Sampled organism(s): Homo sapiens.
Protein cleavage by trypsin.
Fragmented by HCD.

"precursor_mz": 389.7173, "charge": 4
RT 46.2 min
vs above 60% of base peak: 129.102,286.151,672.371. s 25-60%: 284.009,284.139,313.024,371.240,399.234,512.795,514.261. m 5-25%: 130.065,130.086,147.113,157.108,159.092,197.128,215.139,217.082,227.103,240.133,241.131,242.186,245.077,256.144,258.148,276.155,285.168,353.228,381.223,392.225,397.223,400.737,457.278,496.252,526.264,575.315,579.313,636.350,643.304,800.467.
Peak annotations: y1-H2O at 129.102; y1-NH3 at 130.086; y1 at 147.113; imm W at 159.092; internal DE-CO at 217.082; internal LK at 242.186; internal DE at 245.077; internal PW-CO at 256.144; y2 at 276.155; internal PW at 284.139; b2 at 286.151; a3 at 371.240; b3-H2O at 381.223; y6-NH3++ at 392.225; internal PWI at 397.223; b3 at 399.234; y6++ at 400.737; y7++ at 457.278; b4-H2O at 496.252; y8-H2O++ at 512.795; b4 at 514.261; internal PWIE at 526.264; y4 at 575.315; y9++ at 579.313; b5 at 643.304; y5 at 672.371; y6 at 800.467
Matches:
#1 RELDELKPWIEK (prob. 99%)
PTMs: none; Formula: C71H114N18O21; Theoretical neutral mass: 1554.8406 Da; Matched intensity: 80%; Bond coverage: 9 of 11; Source protein: U4/U6 small nuclear ribonucleoprotein Prp3 (PRPF3, O43395); Stretches of unproven order: R1-E2, W9-I10